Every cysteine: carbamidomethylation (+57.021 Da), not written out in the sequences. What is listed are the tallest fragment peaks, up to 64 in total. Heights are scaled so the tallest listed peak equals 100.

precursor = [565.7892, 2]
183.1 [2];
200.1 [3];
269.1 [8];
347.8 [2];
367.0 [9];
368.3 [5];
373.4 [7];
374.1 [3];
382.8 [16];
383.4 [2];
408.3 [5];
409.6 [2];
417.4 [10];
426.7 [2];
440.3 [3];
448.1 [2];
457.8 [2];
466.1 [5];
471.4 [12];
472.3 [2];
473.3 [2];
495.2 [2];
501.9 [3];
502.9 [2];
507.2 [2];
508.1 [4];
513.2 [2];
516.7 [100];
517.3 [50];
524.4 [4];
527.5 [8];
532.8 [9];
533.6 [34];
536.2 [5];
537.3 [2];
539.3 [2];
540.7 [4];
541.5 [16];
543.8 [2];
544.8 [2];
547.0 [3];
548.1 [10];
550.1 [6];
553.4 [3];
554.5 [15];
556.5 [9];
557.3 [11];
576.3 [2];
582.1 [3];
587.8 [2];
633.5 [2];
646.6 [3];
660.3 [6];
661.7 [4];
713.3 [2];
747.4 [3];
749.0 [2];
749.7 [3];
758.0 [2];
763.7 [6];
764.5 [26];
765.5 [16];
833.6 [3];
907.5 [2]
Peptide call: AQS(+79.97)PPVPARK, very likely
Mods: phosphorylation on S3; Chemical formula: C46H80N15O16P; Bonds covered: 4 of 9; From protein: Centrosome and spindle pole associated protein 1 (Cspp1, B2RX88); Taxon: Mus musculus; Residues whose order the peaks leave open: A1-Q2, P4-V6, A8-K10
Peaks accounted for: 374.1 y3 +ARK | 471.4 y4 +P | 764.5 y7 +PPV | 382.8 y7^2 | 200.1 b2 +AQ | 367.0 b3 +S(+79.97) | 660.3 b6 +PPV | 553.4 y5-NH3 | 747.4 y7-NH3 | 833.6 y8-H3PO4 | 417.4 y8-H3PO4^2 | 183.1 b2-NH3 | 269.1 b3-H3PO4 | 516.7 precursor-H3PO4^2 | 472.3 y4+i | 765.5 y7+i

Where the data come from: Origin (species): Mus musculus. The sample: run type: fraction series; material: testis; extract: phosphopeptides, SCX-IMAC enrichment; fraction: 10. enzyme=trypsin. How were the spectra acquired? On LTQ Orbitrap, using CID. Low-resolution MS/MS; allow 0.5 m/z on fragment masses.